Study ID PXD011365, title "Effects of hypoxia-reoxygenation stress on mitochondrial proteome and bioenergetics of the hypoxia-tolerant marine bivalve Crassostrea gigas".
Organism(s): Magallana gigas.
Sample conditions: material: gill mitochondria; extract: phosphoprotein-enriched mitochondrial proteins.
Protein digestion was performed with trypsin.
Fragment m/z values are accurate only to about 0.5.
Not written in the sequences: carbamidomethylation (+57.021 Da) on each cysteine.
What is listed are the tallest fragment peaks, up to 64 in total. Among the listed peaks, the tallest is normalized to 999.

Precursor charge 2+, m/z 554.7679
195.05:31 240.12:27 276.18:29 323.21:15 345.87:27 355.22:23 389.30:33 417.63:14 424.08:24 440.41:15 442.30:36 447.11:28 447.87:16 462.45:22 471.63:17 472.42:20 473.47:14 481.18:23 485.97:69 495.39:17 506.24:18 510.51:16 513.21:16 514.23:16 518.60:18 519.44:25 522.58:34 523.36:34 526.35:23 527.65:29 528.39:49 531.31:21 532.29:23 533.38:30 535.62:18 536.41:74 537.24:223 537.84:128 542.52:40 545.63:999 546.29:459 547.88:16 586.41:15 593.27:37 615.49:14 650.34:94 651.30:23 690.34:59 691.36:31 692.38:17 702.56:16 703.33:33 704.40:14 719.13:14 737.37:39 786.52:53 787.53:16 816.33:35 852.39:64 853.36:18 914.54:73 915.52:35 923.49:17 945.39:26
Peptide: QQDSGGFLEK
Match probability: 99%
PTMs: none
Theoretical neutral mass: 1107.5197 Da
Precursor error: +1.4 ppm
Cleavages seen: 7 of 9
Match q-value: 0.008
Precursor neutral mass: 1107.521 Da
Stretches of unproven order: E9-K10
Ion assignments:
y2 276.18
y3 389.30
y4 536.41
y5 593.27
y6 650.34
y7 737.37
y8 852.39
b2-NH3 240.12
b3-NH3 355.22
b7-NH3 703.33
b8-NH3 816.33
b9-NH3 945.39
precursor-H2O²⁺ 545.63
y6 iso1 651.30
b7-NH3 iso1 704.40
y8 iso1 853.36